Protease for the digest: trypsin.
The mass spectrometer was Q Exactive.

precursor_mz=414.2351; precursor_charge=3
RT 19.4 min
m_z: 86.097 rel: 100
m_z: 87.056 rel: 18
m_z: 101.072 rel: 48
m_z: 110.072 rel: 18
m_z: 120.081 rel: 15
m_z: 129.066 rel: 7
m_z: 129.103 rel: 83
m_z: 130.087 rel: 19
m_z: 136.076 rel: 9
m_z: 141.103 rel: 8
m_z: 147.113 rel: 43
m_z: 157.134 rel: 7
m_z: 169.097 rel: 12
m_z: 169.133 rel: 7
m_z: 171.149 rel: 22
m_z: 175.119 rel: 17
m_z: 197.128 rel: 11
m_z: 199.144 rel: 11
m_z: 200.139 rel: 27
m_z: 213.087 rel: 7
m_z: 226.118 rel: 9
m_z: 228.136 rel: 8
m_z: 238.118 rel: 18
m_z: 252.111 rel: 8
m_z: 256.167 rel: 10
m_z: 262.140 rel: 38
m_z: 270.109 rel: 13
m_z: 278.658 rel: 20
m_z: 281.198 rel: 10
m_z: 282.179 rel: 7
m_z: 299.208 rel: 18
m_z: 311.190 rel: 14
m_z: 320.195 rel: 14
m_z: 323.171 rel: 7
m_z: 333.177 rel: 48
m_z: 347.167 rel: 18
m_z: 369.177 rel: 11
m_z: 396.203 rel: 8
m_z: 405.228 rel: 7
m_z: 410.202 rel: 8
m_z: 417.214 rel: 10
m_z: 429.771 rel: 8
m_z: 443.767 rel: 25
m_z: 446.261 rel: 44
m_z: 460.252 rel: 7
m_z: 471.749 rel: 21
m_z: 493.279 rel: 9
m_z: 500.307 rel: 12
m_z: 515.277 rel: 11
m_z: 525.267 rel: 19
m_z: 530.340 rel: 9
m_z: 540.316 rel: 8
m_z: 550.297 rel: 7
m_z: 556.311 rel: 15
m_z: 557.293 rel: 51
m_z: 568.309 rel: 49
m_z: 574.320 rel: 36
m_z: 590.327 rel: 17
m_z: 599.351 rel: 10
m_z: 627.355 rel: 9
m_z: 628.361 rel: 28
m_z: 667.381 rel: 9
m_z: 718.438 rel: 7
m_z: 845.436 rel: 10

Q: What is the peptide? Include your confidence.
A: {"AKVPDGVQLADK": 0.99}

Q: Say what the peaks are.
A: 147.113 = y1, 262.140 = y2, 333.177 = y3, 446.261 = y4, 574.320 = y5, 845.436 = y8, 471.749 = y9++, 200.139 = b2, 299.208 = b3, 568.309 = b6, 667.381 = b7, 129.103 = y1-H2O, 130.087 = y1-NH3, 556.311 = y5-H2O, 557.293 = y5-NH3, 278.658 = y5-H2O++, 281.198 = b3-H2O, 282.179 = b3-NH3, 141.103 = b3-H2O++, 493.279 = b5-H2O, 550.297 = b6-H2O, 540.316 = a6, 169.133 = internal VP-CO, 197.128 = internal VP, 213.087 = internal PD, 228.136 = internal VQ, 270.109 = internal PDG, 369.177 = internal VPDG, 86.097 = imm L/I, 101.072 = imm Q

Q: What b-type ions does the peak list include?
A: b2, b3, b6 and b7.